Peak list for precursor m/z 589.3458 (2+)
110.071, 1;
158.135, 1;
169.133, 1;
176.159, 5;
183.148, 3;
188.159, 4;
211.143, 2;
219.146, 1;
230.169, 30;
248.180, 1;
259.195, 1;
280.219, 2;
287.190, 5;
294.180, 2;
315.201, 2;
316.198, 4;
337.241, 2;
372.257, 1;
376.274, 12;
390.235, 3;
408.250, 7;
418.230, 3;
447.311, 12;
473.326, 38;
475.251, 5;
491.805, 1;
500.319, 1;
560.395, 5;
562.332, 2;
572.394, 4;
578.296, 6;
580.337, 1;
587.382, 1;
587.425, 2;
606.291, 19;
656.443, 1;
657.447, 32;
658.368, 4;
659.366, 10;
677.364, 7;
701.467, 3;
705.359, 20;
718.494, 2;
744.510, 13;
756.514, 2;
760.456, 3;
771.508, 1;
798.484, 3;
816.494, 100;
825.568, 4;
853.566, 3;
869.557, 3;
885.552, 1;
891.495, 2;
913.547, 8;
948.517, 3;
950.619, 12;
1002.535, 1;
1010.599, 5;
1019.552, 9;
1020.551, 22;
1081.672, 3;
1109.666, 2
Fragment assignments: 230.169: intact tag; 259.195: a1; 287.190: b1; 376.274: y1; 390.235: a2; 418.230: b2; 473.326: y2; 475.251: b3; 572.394: y3; 578.296: a4; 580.337: parent-H2O++; 606.291: b4; 677.364: a5; 705.359: b5; 760.456: y5; 891.495: y6
Suggested sequence: [TMT6plex]-GMGMVPK[TMT6plex] (99%)
Formula: C46[13C]8H94N10[15N]2O12S2
Calculated mass: 1176.6765 Da
Mass error: +0.5 ppm
Bond coverage: 6 of 6
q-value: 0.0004
Source protein: Coronin (NEMVEDRAFT_v1g157985, A7RFP3)
Residues: 313-319
Species: Nematostella vectensis
Precursor neutral mass: 1176.677 Da

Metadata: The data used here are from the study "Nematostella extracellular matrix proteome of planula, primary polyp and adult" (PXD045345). Organism of origin: Nematostella vectensis. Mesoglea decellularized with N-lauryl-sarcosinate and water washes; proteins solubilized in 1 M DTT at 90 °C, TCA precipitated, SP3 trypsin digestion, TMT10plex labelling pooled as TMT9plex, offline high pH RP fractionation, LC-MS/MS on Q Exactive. Conditions of this sample: material: decellularized mesoglea (extracellular matrix). Protease used: trypsin. The instrument in this experiment was Q Exactive.